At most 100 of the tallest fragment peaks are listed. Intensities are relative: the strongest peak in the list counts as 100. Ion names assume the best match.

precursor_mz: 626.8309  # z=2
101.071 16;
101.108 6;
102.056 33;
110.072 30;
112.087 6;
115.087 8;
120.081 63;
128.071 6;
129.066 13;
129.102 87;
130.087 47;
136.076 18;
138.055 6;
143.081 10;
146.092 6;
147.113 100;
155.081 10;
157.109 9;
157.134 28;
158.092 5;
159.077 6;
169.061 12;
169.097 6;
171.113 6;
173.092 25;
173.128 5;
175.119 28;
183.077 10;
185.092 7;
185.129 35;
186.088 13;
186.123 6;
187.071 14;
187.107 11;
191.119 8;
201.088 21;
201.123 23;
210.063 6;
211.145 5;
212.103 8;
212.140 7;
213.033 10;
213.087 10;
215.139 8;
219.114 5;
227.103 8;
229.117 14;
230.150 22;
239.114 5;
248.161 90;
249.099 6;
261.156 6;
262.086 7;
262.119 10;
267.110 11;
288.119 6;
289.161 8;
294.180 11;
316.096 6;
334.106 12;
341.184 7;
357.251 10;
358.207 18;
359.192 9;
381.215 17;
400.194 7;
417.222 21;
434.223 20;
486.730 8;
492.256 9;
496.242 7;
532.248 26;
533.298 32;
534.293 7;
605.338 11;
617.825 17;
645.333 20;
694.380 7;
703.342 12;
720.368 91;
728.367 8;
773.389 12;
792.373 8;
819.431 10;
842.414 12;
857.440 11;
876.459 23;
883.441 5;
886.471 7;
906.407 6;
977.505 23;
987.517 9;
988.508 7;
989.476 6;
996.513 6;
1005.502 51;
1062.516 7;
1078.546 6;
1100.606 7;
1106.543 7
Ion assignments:
m/z 101.108: immonium K
m/z 102.056: immonium E
m/z 112.087: immonium R-NH3
m/z 129.102: y1-H2O
m/z 130.087: y1-NH3
m/z 136.076: immonium Y
m/z 147.113: y1
m/z 230.150: y2-H2O
m/z 248.161: y2
m/z 288.119: internal GET
m/z 359.192: y3-H2O
m/z 434.223: y4
m/z 492.256: b4
m/z 533.298: y5
m/z 605.338: b5
m/z 617.825: parent-H2O++
m/z 703.342: b6-NH3
m/z 720.368: b6
m/z 819.431: b7
m/z 876.459: b8
m/z 977.505: y9-H2O
m/z 1005.502: b9
m/z 1078.546: y10-H2O
m/z 1106.543: b10
Peptide candidates:
1) RTAYLDVGETK - very strong
Calculated mass: 1251.6459 Da
Error: +1.1 ppm
Bonds covered: 7 of 10
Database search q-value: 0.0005
From protein: NADH dehydrogenase [ubiquinone] 1 beta subcomplex subunit 6 (ndub-6, Q23597)
Protein's organism: Caenorhabditis elegans
Neutral mass: 1251.647 Da
Order taken from the database: R1-Y4
Likely also present: EAFNM[Oxidation]IDQNR, charge 2, m/z 627.28; its peaks: y1 175.119, b2 201.088, y2 289.161, y3 417.222, y4 532.248, y5 645.333, y7 906.407

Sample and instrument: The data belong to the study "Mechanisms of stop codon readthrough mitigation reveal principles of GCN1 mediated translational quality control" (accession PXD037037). Species listed for the study: Caenorhabditis elegans and Homo sapiens. Protease: trypsin. Spectra were acquired by HCD fragmentation; the instrument was Q Exactive HF.